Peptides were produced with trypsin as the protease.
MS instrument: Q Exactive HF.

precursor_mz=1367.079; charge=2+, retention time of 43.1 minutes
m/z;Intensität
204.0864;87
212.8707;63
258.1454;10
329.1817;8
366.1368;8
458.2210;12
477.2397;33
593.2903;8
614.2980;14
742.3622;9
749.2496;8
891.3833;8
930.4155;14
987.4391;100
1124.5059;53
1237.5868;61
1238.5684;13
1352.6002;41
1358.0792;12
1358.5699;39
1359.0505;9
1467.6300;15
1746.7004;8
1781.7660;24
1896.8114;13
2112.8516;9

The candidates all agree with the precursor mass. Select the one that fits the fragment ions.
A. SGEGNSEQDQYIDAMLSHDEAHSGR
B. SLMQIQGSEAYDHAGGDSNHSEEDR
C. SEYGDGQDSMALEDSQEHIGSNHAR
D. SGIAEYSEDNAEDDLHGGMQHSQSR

The answer is D.

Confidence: 99%
Identified fragments: 477.24 y4, 614.30 y5, 742.36 y6, 930.42 y8, 987.44 y9, 1124.51 y10, 1237.59 y11, 1352.60 y12, 1467.63 y13, 1781.77 y16, 891.38 y16++, 1896.81 y17, 2112.85 y19, 258.15 b3, 329.18 b4, 458.22 b5, 1746.70 b16, 1358.08 p-H2O++, 1358.57 p-NH3++